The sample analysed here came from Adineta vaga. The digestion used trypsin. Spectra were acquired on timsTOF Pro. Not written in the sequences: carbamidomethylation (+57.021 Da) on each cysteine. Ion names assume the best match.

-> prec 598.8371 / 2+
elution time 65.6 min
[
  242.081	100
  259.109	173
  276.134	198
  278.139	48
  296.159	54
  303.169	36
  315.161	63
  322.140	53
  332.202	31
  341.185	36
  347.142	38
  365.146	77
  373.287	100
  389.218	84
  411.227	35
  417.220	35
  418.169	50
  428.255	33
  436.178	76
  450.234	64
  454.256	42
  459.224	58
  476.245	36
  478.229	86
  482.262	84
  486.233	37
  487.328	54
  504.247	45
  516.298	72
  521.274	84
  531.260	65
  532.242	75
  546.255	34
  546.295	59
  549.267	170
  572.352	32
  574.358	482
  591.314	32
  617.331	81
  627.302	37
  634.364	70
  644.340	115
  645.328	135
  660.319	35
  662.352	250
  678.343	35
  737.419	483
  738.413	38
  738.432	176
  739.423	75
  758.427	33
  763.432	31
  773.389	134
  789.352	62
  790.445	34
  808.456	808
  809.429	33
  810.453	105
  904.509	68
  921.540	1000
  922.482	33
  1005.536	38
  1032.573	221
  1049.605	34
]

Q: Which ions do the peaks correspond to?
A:
b2-NH3	259.109
b2	276.134
int AYS	322.140
int YSN	365.146
b3	389.218
int YSNL	478.229
y4	487.328
y9-H2O++	516.298
y5	574.358
y6	737.419
y7-H2O	790.445
y7	808.456
y8-NH3	904.509
y8	921.540
y9-NH3	1032.573
y9	1049.605

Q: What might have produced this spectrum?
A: FQLAYSNLLK
Estimated confidence: firm

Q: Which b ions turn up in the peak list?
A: b2 and b3.

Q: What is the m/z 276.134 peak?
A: The peak at m/z 276.134 is assigned to b2, which represents the first 2 residues (FQ), charge 1+.

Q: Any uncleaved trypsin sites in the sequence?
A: No missed sites.